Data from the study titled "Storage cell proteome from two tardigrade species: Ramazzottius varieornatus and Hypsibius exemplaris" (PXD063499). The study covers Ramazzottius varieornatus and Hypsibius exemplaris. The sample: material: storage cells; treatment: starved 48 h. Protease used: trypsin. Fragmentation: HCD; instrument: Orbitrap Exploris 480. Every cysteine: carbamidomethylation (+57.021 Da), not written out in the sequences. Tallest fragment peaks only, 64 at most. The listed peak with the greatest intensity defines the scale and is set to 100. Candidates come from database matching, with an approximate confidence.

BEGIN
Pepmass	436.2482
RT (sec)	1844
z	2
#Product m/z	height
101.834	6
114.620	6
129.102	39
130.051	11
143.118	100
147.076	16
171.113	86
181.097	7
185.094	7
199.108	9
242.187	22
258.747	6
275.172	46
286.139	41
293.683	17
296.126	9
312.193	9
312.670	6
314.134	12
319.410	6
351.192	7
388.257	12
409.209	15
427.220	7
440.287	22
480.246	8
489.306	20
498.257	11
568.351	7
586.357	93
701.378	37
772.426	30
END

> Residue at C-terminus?
It is glutamine (Q).

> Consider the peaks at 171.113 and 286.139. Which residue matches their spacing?
Gap: 115.026 | Match: aspartate (D) | Residue mass: 115.027

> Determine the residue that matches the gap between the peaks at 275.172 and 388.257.
The spacing comes out at 113.085. That corresponds to leucine or isoleucine (L/I), residue mass 113.084.

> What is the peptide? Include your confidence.
  VADPTLKQ (confidence 99%)

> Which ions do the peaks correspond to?
y_1 at 147.08, y_2 at 275.17, y_3 at 388.26, y_4 at 489.31, y_5 at 586.36, y_5(2+) at 293.68, y_6 at 701.38, y_6(2+) at 351.19, y_7 at 772.43, b_2 at 171.11, b_3 at 286.14, y_1-NH3 at 130.05, y_5-H2O at 568.35, a_2 at 143.12, int. PT-H2O at 181.10, int. PT at 199.11, int. LK at 242.19, int. DPT-H2O at 296.13, int. PTL at 312.19, int. DPT at 314.13, int. DPTL at 427.22, int. PTLK at 440.29

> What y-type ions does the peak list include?
y1, y2, y3, y4, y5, y6 and y7.

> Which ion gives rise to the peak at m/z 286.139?
m/z 286.139 corresponds to b_3, i.e. the first 3 residues (VAD), charge 1+.